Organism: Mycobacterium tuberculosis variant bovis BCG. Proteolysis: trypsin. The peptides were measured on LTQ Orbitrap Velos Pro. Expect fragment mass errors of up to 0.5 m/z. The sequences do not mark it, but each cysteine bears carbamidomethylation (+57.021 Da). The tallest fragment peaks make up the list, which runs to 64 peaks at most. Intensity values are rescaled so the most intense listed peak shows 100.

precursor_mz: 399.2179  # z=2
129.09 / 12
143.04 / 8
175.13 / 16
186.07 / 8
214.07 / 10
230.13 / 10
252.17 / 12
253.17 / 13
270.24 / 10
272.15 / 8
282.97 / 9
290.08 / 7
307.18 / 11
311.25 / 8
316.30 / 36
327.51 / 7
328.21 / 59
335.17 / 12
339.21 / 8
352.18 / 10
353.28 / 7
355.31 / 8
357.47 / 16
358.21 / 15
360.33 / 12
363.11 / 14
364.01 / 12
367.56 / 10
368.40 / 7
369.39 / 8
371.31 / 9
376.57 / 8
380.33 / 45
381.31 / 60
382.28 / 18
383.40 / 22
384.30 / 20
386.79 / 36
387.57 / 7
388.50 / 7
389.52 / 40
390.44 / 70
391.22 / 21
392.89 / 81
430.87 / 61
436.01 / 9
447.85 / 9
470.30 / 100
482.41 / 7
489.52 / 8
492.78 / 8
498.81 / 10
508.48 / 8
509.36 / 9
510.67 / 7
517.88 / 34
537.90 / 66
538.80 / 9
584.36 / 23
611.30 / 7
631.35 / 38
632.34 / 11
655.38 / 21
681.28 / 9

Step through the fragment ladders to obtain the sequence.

With m/z 399.2179 and charge 2+, the precursor has a neutral mass of 796.421 Da.

The y series goes from the C-terminus, and its starting value is water plus a proton (19.018):
y1 175.13: +156.11 = R
y2 272.15: +97.02 = P
y4 470.30: +198.15 = possibly P + T, or V + V (order not shown)
y5 584.36: +114.06 = N
y6 655.38: +71.02 = A
Taking the last y ion from MH+ leaves 142.05 = possibly A + A

b series read N-terminus first; origin at a proton (1.007):
b2 143.04: +142.03 = possibly A + A
b3 214.07: +71.03 = A
b4 328.21: +114.14 = N

The steps fix [gap 142.03]AN[gap 198.15]PR, where a mass stands for residues that they leave open.

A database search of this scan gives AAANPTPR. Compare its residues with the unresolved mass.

142.03: AA, 142.074 by calculation
198.15: PT, 198.100 by calculation
The peptide's calculated mass is 796.419 Da.

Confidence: very strong
Peak labels:
  143.04 b2
  175.13 y1
  186.07 a3
  214.07 b3
  272.15 y2
  328.21 b4
  390.44 precursor-H2O^2
  470.30 y4
  584.36 y5
  655.38 y6